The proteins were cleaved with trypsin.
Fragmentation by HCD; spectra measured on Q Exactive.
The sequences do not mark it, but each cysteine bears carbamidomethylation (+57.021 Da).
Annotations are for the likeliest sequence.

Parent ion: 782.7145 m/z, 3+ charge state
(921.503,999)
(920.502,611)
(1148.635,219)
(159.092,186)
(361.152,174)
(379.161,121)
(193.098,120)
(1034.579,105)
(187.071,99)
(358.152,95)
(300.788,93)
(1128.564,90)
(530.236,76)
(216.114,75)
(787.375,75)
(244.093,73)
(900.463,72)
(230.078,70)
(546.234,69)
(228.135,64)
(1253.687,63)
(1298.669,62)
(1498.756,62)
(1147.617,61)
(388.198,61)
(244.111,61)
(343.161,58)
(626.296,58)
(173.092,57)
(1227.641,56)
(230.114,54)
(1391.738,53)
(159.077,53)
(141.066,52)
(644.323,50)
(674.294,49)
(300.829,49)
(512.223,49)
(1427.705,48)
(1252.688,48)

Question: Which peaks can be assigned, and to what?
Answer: 159.077 = a2; 187.071 = b2; 244.093 = b3; 546.234 = y4; 674.294 = y5; 787.375 = y6; 900.463 = y7; 1128.564 = y9; 1227.641 = y10; 1298.669 = y11; 1427.705 = y12; 1498.756 = y13

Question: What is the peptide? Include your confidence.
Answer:
- ADGYVDNLAEAVDLLLQHM[+15.9949]DK | near certain, 99%